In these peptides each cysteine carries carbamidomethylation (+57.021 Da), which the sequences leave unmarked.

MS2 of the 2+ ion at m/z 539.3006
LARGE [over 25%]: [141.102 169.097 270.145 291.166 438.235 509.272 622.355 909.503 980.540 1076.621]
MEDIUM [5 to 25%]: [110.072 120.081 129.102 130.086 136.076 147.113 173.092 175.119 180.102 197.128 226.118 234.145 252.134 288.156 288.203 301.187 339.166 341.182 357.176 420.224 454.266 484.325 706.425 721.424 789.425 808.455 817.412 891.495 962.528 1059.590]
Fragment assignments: [(147.113, "y1 +K"), (234.145, "y2 +S"), (291.166, "y3 +G"), (438.235, "y4 +F"), (509.272, "y5 +A"), (622.355, "y6 +I"), (721.424, "y7 +V"), (808.455, "y8 +S"), (909.503, "y9 +T"), (980.540, "y10 +A"), (169.097, "b2 +PA"), (270.145, "b3 +T"), (357.176, "b4 +S"), (129.102, "y1-H2O"), (130.086, "y1-NH3"), (420.224, "y4-H2O"), (891.495, "y9-H2O"), (962.528, "y10-H2O"), (252.134, "b3-H2O"), (339.166, "b4-H2O"), (141.102, "a2"), (173.092, "internal AT"), (288.156, "internal TSV"), (120.081, "Imm-F")]
Peptide: PATSVIAFGSK (99%)
Molecular formula: C49H80N12O15 | Monoisotopic mass: 1076.5866 Da | Precursor neutral mass: 1076.587 Da

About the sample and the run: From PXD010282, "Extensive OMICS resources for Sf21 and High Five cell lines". Organisms in this study: Spodoptera frugiperda and Trichoplusia ni. Experimental condition: strain: Sf21; material: cells; extract: tryptic peptides, high pH reversed-phase prefractionated; method: MaxQuant Andromeda peak list, HCD FTMS. Proteins were subjected to digestion with trypsin. These are deconvoluted peaks, so an ion of higher charge, the precursor included, can appear at its 1+ m/z.